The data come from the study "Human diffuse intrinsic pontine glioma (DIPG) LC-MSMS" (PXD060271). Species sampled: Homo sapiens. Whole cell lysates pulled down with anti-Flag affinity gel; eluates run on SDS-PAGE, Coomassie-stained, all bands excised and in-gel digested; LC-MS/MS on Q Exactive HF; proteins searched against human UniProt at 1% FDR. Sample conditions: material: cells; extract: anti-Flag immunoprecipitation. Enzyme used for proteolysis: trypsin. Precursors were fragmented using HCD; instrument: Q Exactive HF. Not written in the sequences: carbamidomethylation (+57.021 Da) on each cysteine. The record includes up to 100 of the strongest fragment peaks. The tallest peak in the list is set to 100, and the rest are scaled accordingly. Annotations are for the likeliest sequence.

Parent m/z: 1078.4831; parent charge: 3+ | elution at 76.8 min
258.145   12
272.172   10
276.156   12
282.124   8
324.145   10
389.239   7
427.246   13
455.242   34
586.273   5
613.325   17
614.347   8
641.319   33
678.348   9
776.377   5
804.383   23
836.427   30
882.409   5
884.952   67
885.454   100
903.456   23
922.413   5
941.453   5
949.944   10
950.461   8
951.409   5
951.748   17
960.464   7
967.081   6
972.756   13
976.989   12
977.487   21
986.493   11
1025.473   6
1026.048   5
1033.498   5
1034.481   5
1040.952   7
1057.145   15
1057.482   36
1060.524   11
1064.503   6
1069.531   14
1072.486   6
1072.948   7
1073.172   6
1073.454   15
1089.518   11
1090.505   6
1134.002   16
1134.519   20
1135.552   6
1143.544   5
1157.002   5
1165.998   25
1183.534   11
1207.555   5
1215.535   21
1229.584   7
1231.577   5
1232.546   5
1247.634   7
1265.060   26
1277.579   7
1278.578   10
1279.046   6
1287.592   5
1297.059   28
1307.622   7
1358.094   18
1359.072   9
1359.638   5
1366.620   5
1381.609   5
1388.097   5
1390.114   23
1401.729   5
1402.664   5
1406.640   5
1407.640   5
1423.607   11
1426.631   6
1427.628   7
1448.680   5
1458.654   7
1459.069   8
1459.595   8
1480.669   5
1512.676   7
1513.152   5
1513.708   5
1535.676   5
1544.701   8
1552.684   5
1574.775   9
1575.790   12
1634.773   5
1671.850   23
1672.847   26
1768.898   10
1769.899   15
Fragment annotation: 885.454 b(7)-H2O, 1057.482 prec-CH4SO 3+ iso1, 455.242 b(4), 641.319 b(5), 1297.059 y(23) 2+, 1265.060 y(23)-CH4SO 2+, 1165.998 y(21) 2+, 804.383 b(6), 903.456 b(7), 1390.114 y(24) 2+, 1215.535 y(22) 2+, 1358.094 y(24)-CH4SO 2+, 613.325 a(5), 1134.002 y(21)-CH4SO 2+, 1073.454 y(19) 2+ iso1, 1057.145 prec-CH4SO 3+, 972.756 y(25) 3+, 427.246 a(4), 258.145 y(2)-H2O, 276.156 y(2), 1089.518 b(9), 1183.534 y(22)-CH4SO 2+, 1060.524 y(9)-H2O, 1278.578 y(11), 678.348 y(6), 1277.579 b(11), 1512.676 y(13), 389.239 y(3), 1072.948 y(19) 2+, 960.464 b(8), 1458.654 y(25) 2+, 1426.631 y(25)-CH4SO 2+, 1072.486 prec-H2O 3+, 1634.773 y(15)-CH4SO, 922.413 y(8), 1157.002 y(21)-H2O 2+, 1535.676 b(13), 1407.640 b(12) iso1, 1406.640 b(12), 1381.609 y(24)-NH3 2+
Proposed peptides:
1) AFVHWYVGEGMEEGEFSEAREDM(ox)AALEK	99%
Modified residues: oxidation on M23
Formula: C142H205N35O48S2
Precursor error: +4.9 ppm
Neutral mass: 3232.427 Da
Stretches of unproven order: A1-V3, G10-M11, G14-E15, F16-S17, E18-R20, E21-D22, M23-A25, E27-K28